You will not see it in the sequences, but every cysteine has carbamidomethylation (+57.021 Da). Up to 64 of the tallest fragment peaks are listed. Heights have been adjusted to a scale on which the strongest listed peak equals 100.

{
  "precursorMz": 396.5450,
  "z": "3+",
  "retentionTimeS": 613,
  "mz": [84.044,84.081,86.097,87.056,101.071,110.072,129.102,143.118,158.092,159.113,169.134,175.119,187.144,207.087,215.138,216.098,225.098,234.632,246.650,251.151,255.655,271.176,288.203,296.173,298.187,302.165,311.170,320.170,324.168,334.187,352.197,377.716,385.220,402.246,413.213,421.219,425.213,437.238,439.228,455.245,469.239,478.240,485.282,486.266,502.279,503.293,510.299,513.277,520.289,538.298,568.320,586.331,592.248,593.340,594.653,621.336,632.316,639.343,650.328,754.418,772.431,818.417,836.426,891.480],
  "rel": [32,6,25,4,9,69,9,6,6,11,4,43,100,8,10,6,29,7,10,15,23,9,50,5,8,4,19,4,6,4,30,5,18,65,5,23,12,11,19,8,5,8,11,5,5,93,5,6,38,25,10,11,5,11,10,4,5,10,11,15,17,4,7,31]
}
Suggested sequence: TLHSVM[Oxidation]TNIR - 0.99
Error: +0.3 ppm | Cleavages seen: 8 of 9 | Source protein: Chitin synthase (SMACR_03109, A0A8S8ZZ70) | Species: Sordaria macrospora | Order not shown by the fragments: T1-L2
Interpreted peaks:
- Imm-L/I, 86.097
- Imm-N, 87.056
- Imm-H, 110.072
- y1-17, 158.092
- y1, 175.119
- a2, 187.144
- int(HS-18), 207.087
- b2, 215.138
- int(TN), 216.098
- int(HS), 225.098
- int(LH), 251.151
- y2-17, 271.176
- y2, 288.203
- int(HSV), 324.168
- b3-18, 334.187
- b3, 352.197
- y3-17, 385.220
- y3, 402.246
- b4-18, 421.219
- b4, 439.228
- y8-18^2, 478.240
- y4-18, 485.282
- y4-17, 486.266
- y4, 503.293
- a5, 510.299
- b5-18, 520.289
- b5, 538.298
- y5-64, 586.331
- b6-64, 621.336
- y5-18, 632.316
- y5, 650.328
- y7-64, 772.431
- y7-18, 818.417
- y7, 836.426

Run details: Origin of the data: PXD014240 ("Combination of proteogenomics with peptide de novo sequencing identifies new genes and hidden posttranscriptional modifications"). The sample was prepared from Sordaria macrospora. Sample conditions: strain: R19027 (wild type); genotype: wild type; genome: PRJNA391581; material: mycelium; time: 7 days; medium: BMM liquid medium; method: trypsin digestion, pH 8. Proteins were subjected to digestion with trypsin.